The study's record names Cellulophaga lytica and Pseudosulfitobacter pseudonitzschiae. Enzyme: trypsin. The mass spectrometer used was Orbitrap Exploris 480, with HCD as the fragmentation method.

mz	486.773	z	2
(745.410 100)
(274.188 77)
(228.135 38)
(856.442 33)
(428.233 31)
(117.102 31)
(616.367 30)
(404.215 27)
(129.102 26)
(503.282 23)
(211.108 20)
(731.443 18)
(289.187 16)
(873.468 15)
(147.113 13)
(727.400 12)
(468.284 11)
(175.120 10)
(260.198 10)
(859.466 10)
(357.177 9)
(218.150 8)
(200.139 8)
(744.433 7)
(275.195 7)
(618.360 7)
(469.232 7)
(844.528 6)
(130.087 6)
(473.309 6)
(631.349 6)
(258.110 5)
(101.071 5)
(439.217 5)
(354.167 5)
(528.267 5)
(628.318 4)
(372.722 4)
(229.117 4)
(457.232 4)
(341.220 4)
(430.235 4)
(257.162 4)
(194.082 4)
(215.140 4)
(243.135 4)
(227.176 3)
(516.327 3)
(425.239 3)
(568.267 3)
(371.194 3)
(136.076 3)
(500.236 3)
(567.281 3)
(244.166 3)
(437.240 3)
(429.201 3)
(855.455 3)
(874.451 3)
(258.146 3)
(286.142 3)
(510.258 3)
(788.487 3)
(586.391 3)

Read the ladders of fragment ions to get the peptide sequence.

The precursor, m/z 486.773 with charge state 2+, has neutral mass 971.531 Da.

y-ion series, C-terminus onward, starting at 19.018 (water plus a proton):
y1 147.113: +128.095 = K
y2 218.150: +71.037 = A
y3 289.187: +71.037 = A
y4 404.215: +115.028 = D
y5 503.282: +99.067 = V
y6 616.367: +113.085 = L/I
y7 745.410: +129.043 = E
y8 873.468: +128.058 = Q
Step from the last y ion to MH+: 99.07 = V

With a proton (1.007) as the starting point, the b ladder from the N-terminus reads:
b2 228.135: +227.128 = a mass that would fit A + R, or L/I + N, or Q + V
b3 357.177: +129.042 = E

VQELVDAAK matches; calculated mass 971.529 Da. The masses do not tell L from I, so that choice is not read from the ladders.

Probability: 0.99
Assignments: {"y7": 745.410, "b2": 228.135, "y8-NH3": 856.442, "y8-H2O++": 428.233, "y6": 616.367, "y4": 404.215, "y1-H2O": 129.102, "y5": 503.282, "b2-NH3": 211.108, "y3": 289.187, "y8": 873.468, "y1": 147.113, "y7-H2O": 727.400, "b3": 357.177, "y2": 218.150, "a2": 200.139, "y1-NH3": 130.087, "int(QE)": 258.110, "imm. Q": 101.071, "int(ELVD)": 457.232, "int(EL-CO)": 215.140, "int(EL)": 243.135, "int(QEL)": 371.194, "y8++": 437.240, "y8-H2O": 855.455, "int(VDA)": 286.142}